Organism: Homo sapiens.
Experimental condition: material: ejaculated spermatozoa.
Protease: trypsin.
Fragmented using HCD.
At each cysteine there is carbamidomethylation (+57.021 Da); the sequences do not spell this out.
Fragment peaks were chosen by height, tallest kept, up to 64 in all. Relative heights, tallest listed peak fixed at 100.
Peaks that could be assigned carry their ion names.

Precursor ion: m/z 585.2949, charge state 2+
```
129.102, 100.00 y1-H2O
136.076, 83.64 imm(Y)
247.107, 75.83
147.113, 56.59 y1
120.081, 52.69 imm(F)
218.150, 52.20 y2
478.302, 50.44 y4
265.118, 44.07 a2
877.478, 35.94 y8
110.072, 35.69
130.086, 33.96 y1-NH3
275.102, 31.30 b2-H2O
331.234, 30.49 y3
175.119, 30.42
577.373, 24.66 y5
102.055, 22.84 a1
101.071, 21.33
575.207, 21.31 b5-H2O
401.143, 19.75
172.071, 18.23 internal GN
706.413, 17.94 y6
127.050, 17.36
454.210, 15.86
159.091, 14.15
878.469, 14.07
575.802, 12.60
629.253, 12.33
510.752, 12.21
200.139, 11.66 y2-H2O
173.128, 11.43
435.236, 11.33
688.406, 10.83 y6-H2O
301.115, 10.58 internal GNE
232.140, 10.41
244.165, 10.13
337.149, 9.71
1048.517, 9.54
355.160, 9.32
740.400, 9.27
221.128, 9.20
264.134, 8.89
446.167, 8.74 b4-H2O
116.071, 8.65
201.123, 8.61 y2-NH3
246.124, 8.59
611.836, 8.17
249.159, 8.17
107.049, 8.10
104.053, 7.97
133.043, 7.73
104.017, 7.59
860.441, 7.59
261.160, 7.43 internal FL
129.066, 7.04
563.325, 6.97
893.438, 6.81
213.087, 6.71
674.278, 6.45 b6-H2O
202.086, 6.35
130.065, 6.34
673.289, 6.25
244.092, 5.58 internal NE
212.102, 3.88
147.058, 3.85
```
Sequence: Q(+0.98)YGNEVFLAK
Assignment confidence: 0.90
Not ruled out: QYGN(+0.98)EVFLAK, probability 0.10
Elemental formula: C54H80N12O17
Calculated monoisotopic mass: 1168.5764 Da
Source protein: T-complex protein 1 subunit theta (CCT8, P50990)
Taxon: Homo sapiens
Order not shown by the fragments: Q1-Y2, G3-N4